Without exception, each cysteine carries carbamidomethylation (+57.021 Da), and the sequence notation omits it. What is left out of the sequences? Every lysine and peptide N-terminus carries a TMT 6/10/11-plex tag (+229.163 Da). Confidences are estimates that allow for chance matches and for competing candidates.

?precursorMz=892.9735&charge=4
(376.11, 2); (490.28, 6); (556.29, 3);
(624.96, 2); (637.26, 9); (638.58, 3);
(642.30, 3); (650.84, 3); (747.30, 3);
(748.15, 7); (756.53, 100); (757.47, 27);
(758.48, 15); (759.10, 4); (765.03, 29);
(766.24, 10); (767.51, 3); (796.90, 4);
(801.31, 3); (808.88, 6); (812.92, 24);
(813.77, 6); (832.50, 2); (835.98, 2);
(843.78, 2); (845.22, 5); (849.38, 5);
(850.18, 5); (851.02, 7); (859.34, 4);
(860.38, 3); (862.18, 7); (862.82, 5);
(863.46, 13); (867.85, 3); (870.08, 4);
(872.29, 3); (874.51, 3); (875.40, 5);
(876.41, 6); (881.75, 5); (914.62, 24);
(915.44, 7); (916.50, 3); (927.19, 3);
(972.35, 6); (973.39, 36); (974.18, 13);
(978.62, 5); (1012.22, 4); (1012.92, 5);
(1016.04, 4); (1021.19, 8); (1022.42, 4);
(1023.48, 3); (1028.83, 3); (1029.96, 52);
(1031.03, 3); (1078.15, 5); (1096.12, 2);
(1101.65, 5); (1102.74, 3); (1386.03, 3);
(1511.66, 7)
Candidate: GGVLGLDM[Oxidation]LAENLSTEVIPPEFEFQFNK
Posterior probability: 0.90
Elemental formula: C157[13C]8H256N34[15N]2O49S; Calculated mass: 3567.8577 Da; Error: +2.0 ppm; Bond coverage: 8 of 27; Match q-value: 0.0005; Source protein: Adaptor protein complex 1/2 (AP-1/2) (PAPYR_2423, A0ABQ8UQC8); Protein positions: 720-747; Measured neutral mass: 3567.865 Da; Order taken from the database: G1-L4, G5-L9, A10-L13, S14-V17, P19-Q25
Identified fragments:
(376.11, 2) "y1"; (490.28, 6) "y2"; (556.29, 3) "b4";
(624.96, 2) "n/a"; (637.26, 9) "y3"; (638.58, 3) "n/a";
(642.30, 3) "n/a"; (650.84, 3) "n/a"; (747.30, 3) "n/a";
(748.15, 7) "n/a"; (756.53, 100) "y10++"; (757.47, 27) "n/a";
(758.48, 15) "n/a"; (759.10, 4) "n/a"; (765.03, 29) "b13++ or y4";
(766.24, 10) "n/a"; (767.51, 3) "n/a"; (796.90, 4) "n/a";
(801.31, 3) "n/a"; (808.88, 6) "n/a"; (812.92, 24) "y11++";
(813.77, 6) "n/a"; (832.50, 2) "n/a"; (835.98, 2) "n/a";
(843.78, 2) "n/a"; (845.22, 5) "n/a"; (849.38, 5) "n/a";
(850.18, 5) "n/a"; (851.02, 7) "n/a"; (859.34, 4) "n/a";
(860.38, 3) "n/a"; (862.18, 7) "n/a"; (862.82, 5) "n/a";
(863.46, 13) "n/a"; (867.85, 3) "n/a"; (870.08, 4) "n/a";
(872.29, 3) "n/a"; (874.51, 3) "n/a"; (875.40, 5) "n/a";
(876.41, 6) "n/a"; (881.75, 5) "n/a"; (914.62, 24) "b16-H2O++";
(915.44, 7) "n/a"; (916.50, 3) "n/a"; (927.19, 3) "n/a";
(972.35, 6) "n/a"; (973.39, 36) "b17++"; (974.18, 13) "n/a";
(978.62, 5) "n/a"; (1012.22, 4) "n/a"; (1012.92, 5) "n/a";
(1016.04, 4) "n/a"; (1021.19, 8) "y15++"; (1022.42, 4) "n/a";
(1023.48, 3) "n/a"; (1028.83, 3) "n/a"; (1029.96, 52) "b18++";
(1031.03, 3) "n/a"; (1078.15, 5) "n/a"; (1096.12, 2) "n/a";
(1101.65, 5) "b9"; (1102.74, 3) "b9 M+1"; (1386.03, 3) "n/a";
(1511.66, 7) "n/a"

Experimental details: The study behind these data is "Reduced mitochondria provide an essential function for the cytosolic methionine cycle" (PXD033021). Source organism: Paratrimastix pyriformis. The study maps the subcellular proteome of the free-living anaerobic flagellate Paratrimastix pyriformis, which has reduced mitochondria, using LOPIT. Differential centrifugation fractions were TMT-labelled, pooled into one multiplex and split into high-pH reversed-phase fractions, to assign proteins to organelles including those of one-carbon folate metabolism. The sample: material: cells; tmt channels: differential centrifugation subcellular fractions (LOPIT). Peptides were generated by digestion with trypsin. Instrument: Orbitrap Fusion (fragmentation by CID). Fragments were measured at unit resolution, so match them within 0.5 m/z.